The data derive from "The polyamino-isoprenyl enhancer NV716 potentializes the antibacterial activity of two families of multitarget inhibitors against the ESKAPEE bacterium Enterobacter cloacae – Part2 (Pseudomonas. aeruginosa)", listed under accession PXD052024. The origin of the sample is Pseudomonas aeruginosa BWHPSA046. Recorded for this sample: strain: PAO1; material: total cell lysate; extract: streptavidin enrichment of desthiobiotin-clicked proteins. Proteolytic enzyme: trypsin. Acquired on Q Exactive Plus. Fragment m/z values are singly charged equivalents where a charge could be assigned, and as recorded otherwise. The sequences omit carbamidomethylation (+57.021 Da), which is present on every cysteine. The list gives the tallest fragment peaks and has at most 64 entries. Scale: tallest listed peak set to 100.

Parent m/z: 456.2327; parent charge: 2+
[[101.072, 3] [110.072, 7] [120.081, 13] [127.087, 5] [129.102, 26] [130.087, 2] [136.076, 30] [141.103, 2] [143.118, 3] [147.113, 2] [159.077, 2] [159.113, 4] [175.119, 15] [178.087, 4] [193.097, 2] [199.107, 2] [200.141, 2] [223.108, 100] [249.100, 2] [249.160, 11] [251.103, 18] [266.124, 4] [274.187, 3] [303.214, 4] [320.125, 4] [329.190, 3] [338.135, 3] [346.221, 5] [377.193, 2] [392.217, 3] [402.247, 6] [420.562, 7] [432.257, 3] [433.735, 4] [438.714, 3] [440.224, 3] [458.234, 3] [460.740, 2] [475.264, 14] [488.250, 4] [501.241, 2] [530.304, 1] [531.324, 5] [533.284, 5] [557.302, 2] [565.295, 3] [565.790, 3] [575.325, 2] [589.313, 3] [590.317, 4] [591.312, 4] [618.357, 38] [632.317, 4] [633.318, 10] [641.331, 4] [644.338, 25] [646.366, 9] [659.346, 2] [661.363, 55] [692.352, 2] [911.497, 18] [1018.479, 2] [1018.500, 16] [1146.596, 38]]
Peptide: SYSVEK(+43.01)R (good)
Calculated monoisotopic mass: 910.4508 Da | Precursor error: +0.0 ppm | Share of listed intensity explained: 47% | Cleavages seen: 5 of 6 | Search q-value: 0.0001 | Precursor neutral mass: 910.451 Da | Residues the ladder does not order: S1-Y2
Identified fragments: 136.076 (imm(Y)), 175.119 (y1), 223.108 (a2), 251.103 (b2), 320.125 (b3-H2O), 329.190 (y2-NH3), 338.135 (b3), 346.221 (y2), 458.234 (y3-NH3), 475.264 (y3), 557.302 (y4-NH3), 644.338 (y5-NH3), 661.363 (y5)